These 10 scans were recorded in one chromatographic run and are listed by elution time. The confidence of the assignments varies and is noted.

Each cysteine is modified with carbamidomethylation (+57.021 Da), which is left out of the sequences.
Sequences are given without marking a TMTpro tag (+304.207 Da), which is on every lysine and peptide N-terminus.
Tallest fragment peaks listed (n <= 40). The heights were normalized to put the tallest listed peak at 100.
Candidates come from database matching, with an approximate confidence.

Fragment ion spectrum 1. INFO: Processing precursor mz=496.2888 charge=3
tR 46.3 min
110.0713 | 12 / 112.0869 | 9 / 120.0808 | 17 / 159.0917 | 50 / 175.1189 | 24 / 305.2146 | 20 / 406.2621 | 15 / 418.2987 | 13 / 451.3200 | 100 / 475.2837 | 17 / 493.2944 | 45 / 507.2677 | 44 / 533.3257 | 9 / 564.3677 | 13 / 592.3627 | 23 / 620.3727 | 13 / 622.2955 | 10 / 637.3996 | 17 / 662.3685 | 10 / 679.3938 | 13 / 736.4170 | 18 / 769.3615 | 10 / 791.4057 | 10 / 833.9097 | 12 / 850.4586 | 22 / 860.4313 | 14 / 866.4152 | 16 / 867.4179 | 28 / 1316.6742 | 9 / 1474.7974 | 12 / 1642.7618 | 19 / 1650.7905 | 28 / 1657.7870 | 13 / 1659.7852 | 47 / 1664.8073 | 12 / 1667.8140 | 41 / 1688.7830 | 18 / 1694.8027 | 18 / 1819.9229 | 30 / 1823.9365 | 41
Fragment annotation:
  451.3200 y1 +K
  637.3996 y2 +W
  406.2621 b1 +T
  493.2944 b2 +S
  592.3627 b3 +V
  679.3938 b4 +S
  736.4170 b5 +G
  850.4586 b6 +N
  620.3727 y2-NH3
  475.2837 b2-H2O
  564.3677 a3
  159.0917 immonium W
  305.2146 tag ion
Likeliest peptide: TSVSGNWK [99%]
Share of listed intensity explained: 41%; Source protein: Synapsin-1 (Syn1, P09951); Residues the ladder does not order: none

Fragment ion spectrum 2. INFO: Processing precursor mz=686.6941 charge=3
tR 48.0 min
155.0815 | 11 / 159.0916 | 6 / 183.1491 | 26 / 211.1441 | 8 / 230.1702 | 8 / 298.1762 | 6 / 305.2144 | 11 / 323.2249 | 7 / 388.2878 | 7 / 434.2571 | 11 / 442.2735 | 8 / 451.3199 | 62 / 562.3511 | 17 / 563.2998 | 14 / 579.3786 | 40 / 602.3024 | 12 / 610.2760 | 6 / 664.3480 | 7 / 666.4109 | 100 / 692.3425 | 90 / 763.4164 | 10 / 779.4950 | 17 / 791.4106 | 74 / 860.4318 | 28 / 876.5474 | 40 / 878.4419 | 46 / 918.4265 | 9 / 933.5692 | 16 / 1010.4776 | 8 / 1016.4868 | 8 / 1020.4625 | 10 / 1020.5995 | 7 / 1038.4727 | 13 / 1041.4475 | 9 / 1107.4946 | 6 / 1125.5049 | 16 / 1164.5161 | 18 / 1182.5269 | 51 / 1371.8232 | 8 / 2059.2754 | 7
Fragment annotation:
  451.3199 y1 +K
  579.3786 y2 +Q
  666.4109 y3 +S
  779.4950 y4 +L
  876.5474 y5 +P
  933.5692 y6 +G
  1020.5995 y7 +S
  434.2571 b1 +E
  563.2998 b2 +E
  692.3425 b3 +E
  791.4106 b4 +V
  878.4419 b5 +S
  1038.4727 b6 +C
  1125.5049 b7 +S
  1182.5269 b8 +G
  562.3511 y2-NH3
  860.4318 b5-H2O
  1020.4625 b6-H2O
  1107.4946 b7-H2O
  1164.5161 b8-H2O
  664.3480 a3
  763.4164 a4
  1010.4776 a6
  155.0815 int GP
  183.1491 int PL-CO
  211.1441 int PL
  298.1762 int PLS
  305.2144 tag ion
Likeliest peptide: EEEVSCSGPLSQK [99%]
Share of listed intensity explained: 89%; Source protein: Anaphase-promoting complex subunit 5 (Anapc5, A1L1K3); Residues the ladder does not order: none

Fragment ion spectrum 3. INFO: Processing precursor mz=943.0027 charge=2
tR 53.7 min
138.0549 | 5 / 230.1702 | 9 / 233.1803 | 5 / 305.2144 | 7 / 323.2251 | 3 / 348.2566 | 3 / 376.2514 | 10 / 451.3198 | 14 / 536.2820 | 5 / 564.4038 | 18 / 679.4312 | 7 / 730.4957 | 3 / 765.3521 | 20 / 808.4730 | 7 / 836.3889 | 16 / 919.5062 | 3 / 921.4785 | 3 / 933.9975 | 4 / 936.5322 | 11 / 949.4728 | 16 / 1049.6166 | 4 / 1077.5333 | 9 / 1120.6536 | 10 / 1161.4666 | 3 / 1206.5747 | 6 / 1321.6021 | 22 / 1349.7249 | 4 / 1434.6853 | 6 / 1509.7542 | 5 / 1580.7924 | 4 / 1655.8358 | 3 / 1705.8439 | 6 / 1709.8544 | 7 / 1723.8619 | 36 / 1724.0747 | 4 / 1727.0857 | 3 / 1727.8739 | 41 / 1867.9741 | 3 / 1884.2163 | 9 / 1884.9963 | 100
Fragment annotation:
  451.3198 y1 +K
  564.4038 y2 +L
  679.4312 y3 +D
  808.4730 y4 +E
  936.5322 y5 +Q
  1049.6166 y6 +I
  1120.6536 y7 +A
  1349.7249 y10 +GGD
  1509.7542 y11 +C
  376.2514 b1 +A
  536.2820 b2 +C
  765.3521 b5 +GGD
  836.3889 b6 +A
  949.4728 b7 +I
  1077.5333 b8 +Q
  1206.5747 b9 +E
  1321.6021 b10 +D
  1434.6853 b11 +L
  919.5062 y5-NH3
  348.2566 a1
  921.4785 a7
  933.9975 precursor-H2O 2+
  1884.9963 precursor
  305.2144 tag ion
Likeliest peptide: ACGGDAIQEDLK [99%]
Share of listed intensity explained: 68%; Source protein: Capping protein regulator and myosin 1 linker 1 (Carmil1, A0A8I6A2B1); Residues the ladder does not order: G3-D5

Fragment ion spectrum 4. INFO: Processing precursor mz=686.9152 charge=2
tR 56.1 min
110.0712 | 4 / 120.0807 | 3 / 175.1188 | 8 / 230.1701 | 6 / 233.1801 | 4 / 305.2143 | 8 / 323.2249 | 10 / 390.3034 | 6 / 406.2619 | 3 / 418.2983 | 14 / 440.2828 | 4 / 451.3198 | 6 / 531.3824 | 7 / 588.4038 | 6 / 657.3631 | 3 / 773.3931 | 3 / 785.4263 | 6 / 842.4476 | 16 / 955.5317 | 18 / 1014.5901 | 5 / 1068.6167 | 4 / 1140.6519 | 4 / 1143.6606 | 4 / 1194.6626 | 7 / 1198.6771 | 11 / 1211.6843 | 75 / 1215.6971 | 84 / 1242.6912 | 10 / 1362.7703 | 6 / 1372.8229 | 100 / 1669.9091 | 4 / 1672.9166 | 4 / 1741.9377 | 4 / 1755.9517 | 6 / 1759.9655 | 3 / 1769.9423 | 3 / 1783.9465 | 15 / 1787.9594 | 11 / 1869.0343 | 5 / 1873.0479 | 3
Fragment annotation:
  175.1188 y1 +R
  785.4263 y8
  842.4476 y9 +G
  955.5317 y10 +L
  418.2983 b1 +L
  531.3824 b2 +L
  588.4038 b3 +G
  1014.5901 b8
  390.3034 a1
  1372.8229 precursor
  305.2143 tag ion
Likeliest peptide: LLGPANSGIAR [99%]
Share of listed intensity explained: 39%; Source protein: Nucleoside diphosphate kinase homolog 7 (Nme7, Q9QXL7); Residues the ladder does not order: P4-G8, I9-A10

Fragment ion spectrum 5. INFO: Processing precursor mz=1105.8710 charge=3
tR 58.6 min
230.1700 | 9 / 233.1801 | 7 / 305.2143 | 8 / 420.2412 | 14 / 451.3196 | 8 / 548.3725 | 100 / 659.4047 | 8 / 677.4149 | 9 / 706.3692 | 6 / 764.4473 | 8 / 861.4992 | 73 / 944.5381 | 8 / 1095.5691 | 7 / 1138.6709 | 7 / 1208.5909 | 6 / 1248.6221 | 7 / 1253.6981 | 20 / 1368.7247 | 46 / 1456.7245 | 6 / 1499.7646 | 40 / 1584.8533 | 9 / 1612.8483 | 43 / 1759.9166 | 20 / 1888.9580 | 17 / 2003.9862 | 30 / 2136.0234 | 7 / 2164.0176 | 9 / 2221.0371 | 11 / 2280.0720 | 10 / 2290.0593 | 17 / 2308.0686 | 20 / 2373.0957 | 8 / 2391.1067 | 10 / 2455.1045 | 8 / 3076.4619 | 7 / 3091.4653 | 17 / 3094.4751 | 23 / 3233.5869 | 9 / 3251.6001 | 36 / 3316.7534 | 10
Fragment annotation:
  451.3196 y1 +K
  548.3725 y2 +P
  677.4149 y3 +E
  764.4473 y4 +S
  861.4992 y5 +P
  1095.5691 y7 +SM[Oxidation]
  420.2412 b1 +D
  706.3692 b4 +SAQ
  1138.6709 b5 +K
  1253.6981 b6 +D
  1368.7247 b7 +D
  1499.7646 b8 +M
  1612.8483 b9 +I
  1759.9166 b10 +F
  1888.9580 b11 +E
  2003.9862 b12 +D
  2164.0176 b13 +C
  2221.0371 b14 +G
  2308.0686 b15 +S
  2455.1045 b16 +M[Oxidation]
  659.4047 y3-H2O
  944.5381 y6-CH4SO
  1248.6221 y9-CH4SO
  2290.0593 b15-H2O
  2391.1067 b16-CH4SO
  1584.8533 a9
  2136.0234 a13
  2280.0720 a15
  305.2143 tag ion
Likeliest peptide: DSAQKDDMIFEDCGSM[Oxidation]PSEPK [99%]
Share of listed intensity explained: 81%; Source protein: Sodium/potassium-transporting ATPase subunit beta-1 (Atp1b1, P07340); Residues the ladder does not order: S2-Q4

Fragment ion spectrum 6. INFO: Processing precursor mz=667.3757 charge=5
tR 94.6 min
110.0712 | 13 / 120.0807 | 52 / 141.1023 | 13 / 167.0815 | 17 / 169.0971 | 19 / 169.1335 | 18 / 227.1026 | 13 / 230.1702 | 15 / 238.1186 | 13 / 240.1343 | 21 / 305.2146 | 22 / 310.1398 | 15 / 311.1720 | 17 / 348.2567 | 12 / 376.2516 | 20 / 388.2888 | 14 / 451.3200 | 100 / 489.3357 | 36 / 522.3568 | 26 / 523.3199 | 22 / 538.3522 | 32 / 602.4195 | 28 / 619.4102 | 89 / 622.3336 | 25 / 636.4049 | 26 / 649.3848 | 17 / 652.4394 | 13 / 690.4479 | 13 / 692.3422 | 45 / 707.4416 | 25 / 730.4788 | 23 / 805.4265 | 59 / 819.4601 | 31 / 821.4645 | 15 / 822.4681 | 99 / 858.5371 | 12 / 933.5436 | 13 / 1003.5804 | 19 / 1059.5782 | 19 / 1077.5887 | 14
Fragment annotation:
  451.3200 y1 +K
  522.3568 y2 +A
  619.4102 y3 +P
  690.4479 y4 +A
  376.2516 b1 +A
  523.3199 b2 +F
  636.4049 b3 +L
  707.4416 b4 +A
  822.4681 b5 +D
  1077.5887 b8 +PSA
  1059.5782 b8-H2O
  348.2567 a1
  141.1023 int AP-CO
  169.0971 int AP
  240.1343 int AAP
  311.1720 int AAAP
  120.0807 immonium F
  305.2146 tag ion
Likeliest peptide: AFLADPSAFAAAAPVAAATTAAPAAAAAPAK [90%]
Share of listed intensity explained: 56%; Residues the ladder does not order: P6-A8, F9-A27

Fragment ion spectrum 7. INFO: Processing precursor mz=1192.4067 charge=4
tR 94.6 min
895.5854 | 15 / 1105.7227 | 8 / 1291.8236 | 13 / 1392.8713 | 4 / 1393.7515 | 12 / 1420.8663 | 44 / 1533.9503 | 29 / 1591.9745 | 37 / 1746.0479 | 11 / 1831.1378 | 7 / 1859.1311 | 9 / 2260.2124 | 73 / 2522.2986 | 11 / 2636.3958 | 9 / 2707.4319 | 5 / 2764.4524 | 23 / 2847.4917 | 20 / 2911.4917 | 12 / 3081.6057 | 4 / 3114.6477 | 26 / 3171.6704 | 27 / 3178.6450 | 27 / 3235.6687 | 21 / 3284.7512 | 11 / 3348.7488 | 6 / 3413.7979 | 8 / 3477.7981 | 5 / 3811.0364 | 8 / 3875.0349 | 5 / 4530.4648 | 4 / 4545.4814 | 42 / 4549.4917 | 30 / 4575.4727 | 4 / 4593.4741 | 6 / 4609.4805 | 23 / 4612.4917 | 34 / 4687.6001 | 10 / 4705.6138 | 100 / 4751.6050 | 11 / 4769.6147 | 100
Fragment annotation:
  895.5854 b3 +TGK
  1105.7227 b5 +PL
  1291.8236 b7 +SV
  1420.8663 b8 +E
  1533.9503 b9 +L
  4575.4727 b38-NH3
  1392.8713 a8
Likeliest peptide: TGKPLSVELGPGIM[Oxidation]GAIFDGIQRPLSDISSQTQSIYIPR [60%]

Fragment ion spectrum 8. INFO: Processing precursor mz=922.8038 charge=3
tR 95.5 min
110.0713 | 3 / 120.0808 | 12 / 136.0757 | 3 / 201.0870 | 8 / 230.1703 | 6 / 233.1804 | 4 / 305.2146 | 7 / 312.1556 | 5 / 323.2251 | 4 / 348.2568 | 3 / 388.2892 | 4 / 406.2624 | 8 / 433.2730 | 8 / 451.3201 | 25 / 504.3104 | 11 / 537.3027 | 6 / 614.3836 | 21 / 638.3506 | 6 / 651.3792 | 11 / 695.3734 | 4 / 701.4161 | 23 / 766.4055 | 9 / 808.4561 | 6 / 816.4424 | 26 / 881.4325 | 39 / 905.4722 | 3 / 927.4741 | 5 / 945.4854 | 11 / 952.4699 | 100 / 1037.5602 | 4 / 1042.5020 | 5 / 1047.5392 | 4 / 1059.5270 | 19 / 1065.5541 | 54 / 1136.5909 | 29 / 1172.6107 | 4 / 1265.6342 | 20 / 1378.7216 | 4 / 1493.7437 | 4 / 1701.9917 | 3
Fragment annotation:
  451.3201 y1 +K
  614.3836 y2 +Y
  701.4161 y3 +S
  816.4424 y4 +D
  945.4854 y5 +E
  1059.5270 y6 +N
  1172.6107 y7 +L
  433.2730 b1 +Q
  504.3104 b2 +A
  651.3792 b3 +F
  766.4055 b4 +D
  881.4325 b5 +D
  952.4699 b6 +A
  1065.5541 b7 +I
  1136.5909 b8 +A
  1265.6342 b9 +E
  1378.7216 b10 +L
  1493.7437 b11 +D
  927.4741 y5-H2O
  1042.5020 y6-NH3
  1047.5392 b7-H2O
  1037.5602 a7
  201.0870 int AE
  120.0808 immonium F
  136.0757 immonium Y
  305.2146 tag ion
Likeliest peptide: QAFDDAIAELDTLNEDSYK [99%]
Share of listed intensity explained: 87%; Source protein: 14-3-3 protein eta (Ywhah, P68511); Residues the ladder does not order: none

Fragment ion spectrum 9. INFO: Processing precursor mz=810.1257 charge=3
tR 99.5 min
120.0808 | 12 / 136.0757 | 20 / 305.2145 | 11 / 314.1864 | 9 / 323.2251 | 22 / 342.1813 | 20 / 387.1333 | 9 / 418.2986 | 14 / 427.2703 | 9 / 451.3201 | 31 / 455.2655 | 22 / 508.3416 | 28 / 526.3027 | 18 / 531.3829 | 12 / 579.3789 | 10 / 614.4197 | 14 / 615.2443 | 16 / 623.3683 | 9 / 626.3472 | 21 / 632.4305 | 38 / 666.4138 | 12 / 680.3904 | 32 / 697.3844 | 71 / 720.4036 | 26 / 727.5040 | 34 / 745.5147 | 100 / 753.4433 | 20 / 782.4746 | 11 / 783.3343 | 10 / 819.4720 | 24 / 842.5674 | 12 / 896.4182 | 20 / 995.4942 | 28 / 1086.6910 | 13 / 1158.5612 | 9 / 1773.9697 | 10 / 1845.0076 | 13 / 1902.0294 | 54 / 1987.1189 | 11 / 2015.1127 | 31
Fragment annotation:
  451.3201 y1 +K
  508.3416 y2 +G
  623.3683 y3 +D
  680.3904 y4 +G
  995.4942 y7 +GEE
  1158.5612 y8 +Y
  418.2986 b1 +I
  531.3829 b2 +I
  632.4305 b3 +T
  745.5147 b4 +I
  842.5674 b5 +P
  1086.6910 b7 +PF
  614.4197 b3-H2O
  727.5040 b4-H2O
  342.1813 int PPF
  455.2655 int IPPF
  526.3027 int PPFLA
  120.0808 immonium F
  136.0757 immonium Y
  305.2145 tag ion
Likeliest peptide: IITIPPFLAYGEEGDGK [99%]
Share of listed intensity explained: 54%; Source protein: Peptidyl-prolyl cis-trans isomerase FKBP9 (Fkbp9, Q66H94); Residues the ladder does not order: P6-F7, L8-A9, G11-E13

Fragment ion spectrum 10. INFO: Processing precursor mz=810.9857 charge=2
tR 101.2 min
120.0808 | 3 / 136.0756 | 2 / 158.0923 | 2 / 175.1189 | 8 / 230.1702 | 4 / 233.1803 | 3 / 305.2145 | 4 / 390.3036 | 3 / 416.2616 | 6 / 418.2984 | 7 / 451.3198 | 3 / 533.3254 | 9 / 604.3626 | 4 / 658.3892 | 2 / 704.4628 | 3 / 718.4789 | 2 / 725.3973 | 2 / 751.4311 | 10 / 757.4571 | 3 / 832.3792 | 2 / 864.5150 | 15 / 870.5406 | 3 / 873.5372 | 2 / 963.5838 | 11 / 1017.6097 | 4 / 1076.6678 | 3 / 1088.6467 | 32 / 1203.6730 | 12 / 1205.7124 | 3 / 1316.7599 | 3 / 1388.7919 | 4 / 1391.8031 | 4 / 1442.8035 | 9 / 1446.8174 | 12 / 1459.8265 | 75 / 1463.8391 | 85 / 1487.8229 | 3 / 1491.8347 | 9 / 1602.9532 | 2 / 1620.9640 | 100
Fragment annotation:
  175.1189 y1 +R
  416.2616 y3 +QL
  658.3892 y5 +LE
  757.4571 y6 +V
  870.5406 y7 +L
  1017.6097 y8 +F
  1088.6467 y9 +A
  1203.6730 y10 +D
  418.2984 b1 +L
  533.3254 b2 +D
  604.3626 b3 +A
  751.4311 b4 +F
  864.5150 b5 +L
  963.5838 b6 +V
  1076.6678 b7 +L
  1205.7124 b8 +E
  158.0923 y1-NH3
  390.3036 a1
  1620.9640 precursor
  120.0808 immonium F
  305.2145 tag ion
Likeliest peptide: LDAFLVLEQLR [99%]
Share of listed intensity explained: 52%; Residues the ladder does not order: Q9-L10

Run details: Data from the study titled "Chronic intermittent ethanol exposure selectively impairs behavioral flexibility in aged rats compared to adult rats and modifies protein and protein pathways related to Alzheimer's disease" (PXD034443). Derived from Rattus norvegicus. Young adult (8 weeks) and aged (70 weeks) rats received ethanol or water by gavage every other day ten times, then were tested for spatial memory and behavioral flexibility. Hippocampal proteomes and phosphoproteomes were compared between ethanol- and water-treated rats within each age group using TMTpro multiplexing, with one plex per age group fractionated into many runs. Sample conditions: material: hippocampus; time: aged (70 weeks old at start); tmt mix: ethanol gavage and water gavage rats; fraction: 15. Proteolysis was carried out with trypsin. Data were collected on Q Exactive HF.